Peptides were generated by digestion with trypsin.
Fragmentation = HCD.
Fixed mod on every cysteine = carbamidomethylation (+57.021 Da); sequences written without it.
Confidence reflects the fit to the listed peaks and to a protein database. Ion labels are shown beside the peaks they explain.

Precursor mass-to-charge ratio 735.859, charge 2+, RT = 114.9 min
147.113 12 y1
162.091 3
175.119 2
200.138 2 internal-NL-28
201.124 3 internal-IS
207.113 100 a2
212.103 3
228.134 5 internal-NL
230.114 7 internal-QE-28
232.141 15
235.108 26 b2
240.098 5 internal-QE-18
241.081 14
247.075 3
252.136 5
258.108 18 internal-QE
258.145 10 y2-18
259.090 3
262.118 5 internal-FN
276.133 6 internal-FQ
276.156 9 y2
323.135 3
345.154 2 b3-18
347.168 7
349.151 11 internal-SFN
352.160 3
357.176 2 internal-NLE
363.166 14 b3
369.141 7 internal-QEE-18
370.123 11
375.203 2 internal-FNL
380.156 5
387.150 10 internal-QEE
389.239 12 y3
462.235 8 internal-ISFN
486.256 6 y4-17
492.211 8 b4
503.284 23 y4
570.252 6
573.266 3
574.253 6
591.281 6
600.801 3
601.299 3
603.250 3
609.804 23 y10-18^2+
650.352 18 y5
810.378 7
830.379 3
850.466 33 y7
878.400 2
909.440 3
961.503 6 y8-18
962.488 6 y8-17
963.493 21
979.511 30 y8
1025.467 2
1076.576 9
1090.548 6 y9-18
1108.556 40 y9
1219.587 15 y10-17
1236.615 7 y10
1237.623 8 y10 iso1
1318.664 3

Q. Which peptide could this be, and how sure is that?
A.
1. SFQEEISFNLEK - confident

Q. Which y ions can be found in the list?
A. y1, y2, y3, y4, y5, y7, y8, y9 and y10.

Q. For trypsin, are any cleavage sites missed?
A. None present.